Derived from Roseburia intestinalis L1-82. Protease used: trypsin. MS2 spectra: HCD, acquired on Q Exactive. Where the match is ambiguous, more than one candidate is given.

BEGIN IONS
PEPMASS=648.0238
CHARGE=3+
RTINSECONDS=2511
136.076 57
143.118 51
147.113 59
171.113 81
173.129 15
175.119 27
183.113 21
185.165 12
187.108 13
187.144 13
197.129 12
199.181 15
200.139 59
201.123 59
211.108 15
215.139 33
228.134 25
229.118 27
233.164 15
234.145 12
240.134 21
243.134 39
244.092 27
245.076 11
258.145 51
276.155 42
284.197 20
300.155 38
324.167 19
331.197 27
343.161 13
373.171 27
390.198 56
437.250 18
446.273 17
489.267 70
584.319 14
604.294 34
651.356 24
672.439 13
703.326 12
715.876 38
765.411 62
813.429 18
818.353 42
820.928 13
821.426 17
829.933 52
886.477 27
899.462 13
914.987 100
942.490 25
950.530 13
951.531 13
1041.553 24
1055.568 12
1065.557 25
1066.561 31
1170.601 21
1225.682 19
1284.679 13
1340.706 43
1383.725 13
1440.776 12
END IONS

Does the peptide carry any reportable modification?
Nope.

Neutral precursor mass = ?
1941.050 Da, from (m/z − 1.00728) × 3.

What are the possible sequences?
IGLEVESVREIIDVNEK, probability 0.99

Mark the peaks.
143.118 a2; 147.113 y1; 171.113 b2; 187.108 int(SV); 201.123 int(EV-CO); 211.108 int(EV-H2O); 215.139 int(LE-CO); 229.118 int(EV); 243.134 int(LE); 244.092 int(NE); 258.145 y2-H2O; 276.155 y2; 284.197 b3; 300.155 int(GLE); 373.171 y3-NH3; 390.198 y3; 489.267 y4; 604.294 y5; 651.356 y11²⁺; 715.876 y12²⁺; 765.411 y13²⁺; 813.429 y7-NH3; 820.928 y14-H2O²⁺; 821.426 y14-NH3²⁺; 829.933 y14²⁺; 886.477 y15²⁺; 914.987 y16²⁺; 1225.682 b11; 1284.679 y11-NH3
Probably mixed in: NLDYDLIITGR, 2+, precursor 646.85. Ions: 175.119 y1; 228.134 b2; 343.161 b3; 446.273 y4; 672.439 y6; 950.530 y8; 1065.557 y9